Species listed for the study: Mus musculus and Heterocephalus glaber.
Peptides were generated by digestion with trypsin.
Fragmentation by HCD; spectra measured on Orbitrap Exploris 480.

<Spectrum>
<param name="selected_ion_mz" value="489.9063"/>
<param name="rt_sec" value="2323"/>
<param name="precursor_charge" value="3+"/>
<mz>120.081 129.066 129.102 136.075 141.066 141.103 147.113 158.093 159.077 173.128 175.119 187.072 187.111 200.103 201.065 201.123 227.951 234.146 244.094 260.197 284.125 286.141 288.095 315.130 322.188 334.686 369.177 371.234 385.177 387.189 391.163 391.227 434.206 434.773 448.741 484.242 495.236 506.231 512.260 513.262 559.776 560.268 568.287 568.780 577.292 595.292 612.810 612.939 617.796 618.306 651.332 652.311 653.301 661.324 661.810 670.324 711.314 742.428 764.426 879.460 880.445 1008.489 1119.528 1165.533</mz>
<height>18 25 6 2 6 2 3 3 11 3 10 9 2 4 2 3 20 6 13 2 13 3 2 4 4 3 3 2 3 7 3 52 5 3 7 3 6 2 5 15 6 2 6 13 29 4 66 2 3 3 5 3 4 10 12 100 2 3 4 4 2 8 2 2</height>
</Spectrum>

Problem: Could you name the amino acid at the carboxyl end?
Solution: It is arginine (R).

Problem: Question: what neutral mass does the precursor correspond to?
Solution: 1466.697 Da, obtained as 3 × (m/z − 1.00728).

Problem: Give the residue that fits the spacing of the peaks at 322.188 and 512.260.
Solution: The two peaks differ by 190.072; this matches tryptophan (W) with oxidation to kynurenine, residue mass 190.074.

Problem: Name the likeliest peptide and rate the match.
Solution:
#1 GADAQEDLRW[+3.9949]FR [0.90]

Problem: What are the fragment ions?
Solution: 670.324: y10^2; 612.810: y9^2; 391.227: y5^2; 577.292: y8^2; 129.066: b2; 120.081: Imm-F; 513.262: y7^2; 568.780: y8-NH3^2; 244.094: b3; 661.810: y10-NH3^2; 159.077: internal AD-CO; 661.324: y10-H2O^2; 175.119: y1; 187.072: internal AD; 1008.489: y7-NH3; 448.741: y6^2; 568.287: y8-H2O^2; 495.236: y3-NH3; 512.260: y3; 651.332: y4-NH3; 764.426: y5-NH3; 315.130: b4; 322.188: y2; 200.103: internal AQ; 158.093: y1-NH3; 334.686: y4^2